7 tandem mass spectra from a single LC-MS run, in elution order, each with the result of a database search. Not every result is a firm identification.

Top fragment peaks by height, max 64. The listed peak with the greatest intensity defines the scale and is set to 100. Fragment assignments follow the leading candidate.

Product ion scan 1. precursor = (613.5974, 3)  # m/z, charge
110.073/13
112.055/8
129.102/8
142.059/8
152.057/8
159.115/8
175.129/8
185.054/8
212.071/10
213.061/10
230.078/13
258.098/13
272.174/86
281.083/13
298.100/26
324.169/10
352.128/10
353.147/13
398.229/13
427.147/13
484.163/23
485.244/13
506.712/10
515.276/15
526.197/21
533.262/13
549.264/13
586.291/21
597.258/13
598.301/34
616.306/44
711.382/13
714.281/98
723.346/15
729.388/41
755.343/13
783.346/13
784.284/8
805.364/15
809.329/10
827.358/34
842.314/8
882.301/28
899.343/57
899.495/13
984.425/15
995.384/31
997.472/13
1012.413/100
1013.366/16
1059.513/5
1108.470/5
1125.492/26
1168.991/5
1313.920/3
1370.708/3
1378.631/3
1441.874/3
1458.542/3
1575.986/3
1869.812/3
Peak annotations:
imm. H: 110.073
b2: 230.078
y2: 272.174
C(+57.02)H internal: 298.100
C(+57.02)HEG internal: 484.163
b9(2+): 506.712
y4: 526.197
y6-98: 616.306
y6: 714.281
y7-98: 729.388
y14(2+): 805.364
y7: 827.358
b7: 842.314
b8-17: 882.301
b8: 899.343
y9-98: 899.495
a9: 984.425
b9-17: 995.384
y9: 997.472
b9: 1012.413
b10-17: 1108.470
b10: 1125.492
First choice: DNSVC(+57.02)HEGIITSSS(+79.97)PR
Probability: 70%
Competing matches: DNSVC(+57.02)HEGIITSS(+79.97)SPR (confidence 15%); DNSVC(+57.02)HEGIIT(+79.97)SSSPR (confidence 5%)

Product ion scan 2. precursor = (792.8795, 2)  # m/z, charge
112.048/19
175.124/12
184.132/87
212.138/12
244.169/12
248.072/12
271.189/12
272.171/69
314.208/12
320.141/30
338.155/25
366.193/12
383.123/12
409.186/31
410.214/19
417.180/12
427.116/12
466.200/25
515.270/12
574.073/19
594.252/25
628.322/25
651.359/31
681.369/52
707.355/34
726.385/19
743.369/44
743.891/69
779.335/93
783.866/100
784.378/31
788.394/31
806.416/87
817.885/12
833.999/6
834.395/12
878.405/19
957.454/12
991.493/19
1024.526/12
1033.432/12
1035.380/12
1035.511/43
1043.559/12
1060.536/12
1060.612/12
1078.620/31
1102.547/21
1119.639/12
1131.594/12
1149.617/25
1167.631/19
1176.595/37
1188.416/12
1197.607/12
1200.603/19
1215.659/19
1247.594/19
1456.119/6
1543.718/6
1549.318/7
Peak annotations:
y2: 272.171
b3-18: 320.141
b4: 409.186
b5: 466.200
b6: 594.252
y7-98: 681.369
b7: 707.355
prec-98(2+): 743.891
y7: 779.335
prec-18(2+): 783.866
prec-17(2+): 784.378
b8-18: 788.394
b8: 806.416
y8: 878.405
y9: 991.493
y11-98: 1078.620
y10-17: 1102.547
y12-98: 1149.617
y11: 1176.595
y12: 1247.594
First choice: EAHAGQLVPVGSS(+79.97)PR
Probability: 90%
Competing matches: EAHAGQLVPVGS(+79.97)SPR (confidence 5%)
Modified residues: phosphorylation on S13 | Matched intensity: 54%

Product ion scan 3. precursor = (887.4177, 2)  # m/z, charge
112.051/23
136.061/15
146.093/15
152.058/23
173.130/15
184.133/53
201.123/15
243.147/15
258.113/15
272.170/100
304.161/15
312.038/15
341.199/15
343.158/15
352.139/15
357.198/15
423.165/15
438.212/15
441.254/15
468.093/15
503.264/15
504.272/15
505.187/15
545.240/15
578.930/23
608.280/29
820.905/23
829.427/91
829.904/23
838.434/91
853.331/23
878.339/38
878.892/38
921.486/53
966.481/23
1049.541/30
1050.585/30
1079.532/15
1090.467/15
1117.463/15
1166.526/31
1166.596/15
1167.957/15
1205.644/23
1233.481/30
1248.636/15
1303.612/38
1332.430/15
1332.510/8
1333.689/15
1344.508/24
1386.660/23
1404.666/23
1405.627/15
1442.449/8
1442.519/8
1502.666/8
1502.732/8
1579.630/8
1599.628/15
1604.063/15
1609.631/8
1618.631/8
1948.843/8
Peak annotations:
y2: 272.170
y3-98: 341.199
b3: 343.158
b5: 608.280
prec-98(2+): 838.434
prec-17(2+): 878.892
b8: 921.486
b9: 1049.541
y9: 1079.532
y11-98: 1205.644
b11: 1248.636
y11: 1303.612
y12-98: 1333.689
b13-98: 1404.666
b13: 1502.666
First choice: NVEQHSLLQQASS(+79.97)PR
Probability: 98%
Modified residues: phosphorylation on S13 | Matched intensity: 35%

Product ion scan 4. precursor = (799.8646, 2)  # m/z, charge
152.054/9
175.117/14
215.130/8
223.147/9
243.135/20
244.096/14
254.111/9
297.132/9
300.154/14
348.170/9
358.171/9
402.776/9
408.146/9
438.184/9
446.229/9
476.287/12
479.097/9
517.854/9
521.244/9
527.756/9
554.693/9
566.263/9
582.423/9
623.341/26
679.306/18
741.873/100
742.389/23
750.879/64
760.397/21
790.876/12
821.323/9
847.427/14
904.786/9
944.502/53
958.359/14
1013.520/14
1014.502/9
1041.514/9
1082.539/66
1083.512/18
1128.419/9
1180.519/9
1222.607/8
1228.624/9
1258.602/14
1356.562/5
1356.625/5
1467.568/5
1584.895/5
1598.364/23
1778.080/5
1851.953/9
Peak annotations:
y1: 175.117
b2: 243.135
b3: 300.154
y4: 476.287
y5: 623.341
y6-18: 742.389
prec-98(2+): 750.879
y6: 760.397
b8-18: 821.323
y7: 847.427
y8: 944.502
b9-18: 958.359
y9-98: 1013.520
y10-18: 1180.519
y12-98: 1258.602
y12: 1356.562
First choice: LEGTSS(+79.97)PSHFTSLR
Probability: 90%
Competing matches: LEGTS(+79.97)SPSHFTSLR (confidence 5%)
Modified residues: phosphorylation on S6 | Matched intensity: 40%

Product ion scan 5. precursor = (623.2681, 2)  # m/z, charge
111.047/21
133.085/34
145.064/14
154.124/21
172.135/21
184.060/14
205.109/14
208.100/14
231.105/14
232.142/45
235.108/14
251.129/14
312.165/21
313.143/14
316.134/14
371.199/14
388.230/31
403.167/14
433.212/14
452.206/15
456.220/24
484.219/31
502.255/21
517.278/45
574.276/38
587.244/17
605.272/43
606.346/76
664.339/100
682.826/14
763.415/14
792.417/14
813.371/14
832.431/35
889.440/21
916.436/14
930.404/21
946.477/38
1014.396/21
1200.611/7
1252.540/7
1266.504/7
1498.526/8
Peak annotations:
y2: 232.142
y4-17: 371.199
y4: 388.230
VFEG internal: 433.212
b7-98: 484.219
y11-98(2+): 502.255
y5: 517.278
prec-98(2+): 574.276
y6: 664.339
y7: 763.415
y8-98: 832.431
y9-98: 889.440
y8: 930.404
y10-98: 946.477
b11: 1014.396
First choice: SGGGGS(+79.97)VFEGVGR
Probability: 99%
Modified residues: phosphorylation on S6 | Matched intensity: 49%

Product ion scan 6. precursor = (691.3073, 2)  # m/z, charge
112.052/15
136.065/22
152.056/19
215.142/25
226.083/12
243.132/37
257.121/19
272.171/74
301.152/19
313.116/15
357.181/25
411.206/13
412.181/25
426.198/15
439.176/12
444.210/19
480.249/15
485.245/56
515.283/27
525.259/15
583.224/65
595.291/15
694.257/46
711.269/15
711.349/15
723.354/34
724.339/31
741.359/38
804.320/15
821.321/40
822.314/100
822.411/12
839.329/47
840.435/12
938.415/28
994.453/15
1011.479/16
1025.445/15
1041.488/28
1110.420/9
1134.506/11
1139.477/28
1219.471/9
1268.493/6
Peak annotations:
a2: 215.142
b2: 243.132
y2: 272.171
NSV internal: 301.152
b3: 357.181
b4-18: 426.198
y3: 439.176
b4: 444.210
y5-98: 485.245
b5-18: 525.259
y5: 583.224
y6-17: 694.257
y6: 711.269
y7-98: 741.359
y7-18: 821.321
y7-17: 822.314
y7: 839.329
y8-98: 840.435
y8: 938.415
y9: 1025.445
y10-98: 1041.488
y10: 1139.477
First choice: LENSVQQGSS(+79.97)PR
Probability: 95%
Modified residues: phosphorylation on S10 | Matched intensity: 67%

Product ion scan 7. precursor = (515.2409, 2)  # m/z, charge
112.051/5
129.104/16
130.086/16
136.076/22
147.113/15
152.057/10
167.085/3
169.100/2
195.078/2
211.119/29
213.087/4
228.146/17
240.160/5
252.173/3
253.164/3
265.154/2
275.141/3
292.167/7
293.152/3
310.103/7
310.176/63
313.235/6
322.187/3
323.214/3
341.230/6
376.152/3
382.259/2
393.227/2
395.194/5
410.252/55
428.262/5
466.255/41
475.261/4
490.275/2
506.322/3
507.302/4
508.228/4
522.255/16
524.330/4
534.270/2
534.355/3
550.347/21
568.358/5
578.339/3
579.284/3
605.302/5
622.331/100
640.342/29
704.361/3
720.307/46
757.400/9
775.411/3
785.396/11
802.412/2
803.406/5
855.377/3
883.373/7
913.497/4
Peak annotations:
y1-18: 129.104
y1-17: 130.086
imm. Y: 136.076
y1: 147.113
b2-17: 211.119
PD internal: 213.087
b2: 228.146
y2-18: 292.167
y2-17: 293.152
y2: 310.176
a3: 313.235
b3: 341.230
PDY internal: 376.152
b4-98: 410.252
prec-98(2+): 466.255
b5-98: 507.302
b4: 508.228
y4: 522.255
b6-98: 622.331
y6-98: 704.361
b6: 720.307
b7-98: 785.396
a7: 855.377
b7: 883.373
First choice: ARLS(+79.97)PDYK
Probability: 99%
Modified residues: phosphorylation on S4 | Matched intensity: 74%

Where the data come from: Sample source (organism): Arabidopsis thaliana. Protein cleavage by trypsin. Instrument of acquisition: TripleTOF 5600.